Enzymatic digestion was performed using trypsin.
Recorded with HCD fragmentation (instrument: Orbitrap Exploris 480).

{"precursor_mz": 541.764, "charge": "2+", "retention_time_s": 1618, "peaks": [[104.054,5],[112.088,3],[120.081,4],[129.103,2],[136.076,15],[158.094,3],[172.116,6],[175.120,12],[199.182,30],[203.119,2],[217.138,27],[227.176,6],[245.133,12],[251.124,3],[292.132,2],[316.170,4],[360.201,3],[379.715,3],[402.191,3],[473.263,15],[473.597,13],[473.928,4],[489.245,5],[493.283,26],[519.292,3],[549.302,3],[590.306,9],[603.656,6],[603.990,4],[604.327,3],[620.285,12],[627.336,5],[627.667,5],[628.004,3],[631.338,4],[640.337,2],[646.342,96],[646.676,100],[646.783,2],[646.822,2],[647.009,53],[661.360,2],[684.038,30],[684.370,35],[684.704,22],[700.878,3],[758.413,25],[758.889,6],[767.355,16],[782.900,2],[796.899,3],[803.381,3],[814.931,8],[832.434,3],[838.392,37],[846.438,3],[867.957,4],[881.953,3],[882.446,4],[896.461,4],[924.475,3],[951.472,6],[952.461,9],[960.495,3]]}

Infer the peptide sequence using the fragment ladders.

Precursor m/z 541.764, charge 2+, neutral mass 1081.513 Da.

The y series is read from the C-terminus and starts from water plus a proton (19.018):
y1 175.120: +156.102 = R
y3 360.201: +185.081 = possibly A + N, or G + Q
y4 489.245: +129.044 = E
y5 620.285: +131.040 = M
y6 767.355: +147.070 = F
y7 838.392: +71.037 = A
y8 951.472: +113.080 = L/I
Last y ion to whole peptide (MH+): 131.05 = M

With a proton (1.007) as the starting point, the b ladder from the N-terminus reads:
b2 245.133: +244.126 = possibly F + P, or L/I + M
b3 316.170: +71.037 = A

Result: MLAFME[185.081 Da]R, incomplete where a mass is shown. L is written for L/I.

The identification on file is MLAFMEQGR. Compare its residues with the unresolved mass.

185.081: QG, 185.080 by calculation
The peptide's calculated mass is 1081.505 Da.

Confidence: 99%
Peak labels: y7 838.392 | a2 217.138 | y6 767.355 | y5 620.285 | y1 175.120 | b2 245.133 | y8 951.472 | imm(M) 104.054 | y4 489.245 | b3 316.170 | imm(F) 120.081 | imm(R-NH3) 112.088 | y3 360.201 | y1-NH3 158.094